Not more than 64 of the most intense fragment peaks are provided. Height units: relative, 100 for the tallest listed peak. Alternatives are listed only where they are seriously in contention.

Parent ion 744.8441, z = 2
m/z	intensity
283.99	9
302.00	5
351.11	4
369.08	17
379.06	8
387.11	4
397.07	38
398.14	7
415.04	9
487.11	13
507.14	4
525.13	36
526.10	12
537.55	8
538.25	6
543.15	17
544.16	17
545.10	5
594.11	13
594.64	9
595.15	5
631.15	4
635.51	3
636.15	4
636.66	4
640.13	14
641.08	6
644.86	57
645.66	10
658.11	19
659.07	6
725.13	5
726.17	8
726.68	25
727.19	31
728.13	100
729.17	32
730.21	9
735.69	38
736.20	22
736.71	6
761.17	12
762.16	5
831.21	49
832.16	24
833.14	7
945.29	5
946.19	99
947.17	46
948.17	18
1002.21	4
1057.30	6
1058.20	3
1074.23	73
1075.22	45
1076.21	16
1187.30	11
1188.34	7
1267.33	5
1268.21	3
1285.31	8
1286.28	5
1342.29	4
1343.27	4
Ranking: {"EATLQDCPSGPWGK": 0.99}
Modified residues: none
Formula: C64H97N17O22S
Theoretical neutral mass: 1487.6715 Da
Error: +1.5 ppm
Share of listed intensity explained: 78%
Cleavages seen: 11 of 13
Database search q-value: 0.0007
Organism: Homo sapiens
Precursor neutral mass: 1487.674 Da
Order taken from the database: E1-A2, P11-W12
Peak identities:
283.99	b3-H2O
302.00	b3
387.11	a4
397.07	b4-H2O
398.14	b4-H2O 13C
415.04	b4
487.11	y4
525.13	b5-H2O
537.55	y10^2
543.15	b5
544.16	y5
545.10	y5 13C
594.11	y11^2
631.15	y6
640.13	b6-H2O
644.86	y12^2
658.11	b6
659.07	b6 13C
728.13	y7
729.17	y7 13C
735.69	p-H2O^2
761.17	b7
762.16	b7 13C
831.21	y8
832.16	y8 13C
945.29	b9
946.19	y9
947.17	y9 13C
1002.21	b10
1057.30	y10-NH3
1058.20	y10-NH3 13C
1074.23	y10
1075.22	y10 13C
1187.30	y11
1188.34	y11 13C
1267.33	b12-H2O
1268.21	b12-H2O 13C
1285.31	b12
1286.28	b12 13C
1342.29	b13

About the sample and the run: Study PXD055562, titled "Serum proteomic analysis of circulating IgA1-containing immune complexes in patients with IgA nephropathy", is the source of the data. Species of origin: Homo sapiens. The study asks which serum proteins travel with IgA1 in circulating immune complexes in IgA nephropathy. Serum IgA1 from patients and healthy controls was purified and separated by size exclusion chromatography into three molecular forms: immune complexes, polymeric IgA1 and monomeric IgA1. Each form was proteolytically digested and its proteome profiled by LC-MS. Digested with trypsin. Spectrometer: LTQ Orbitrap Velos. Expect fragment mass errors of up to 0.5 m/z.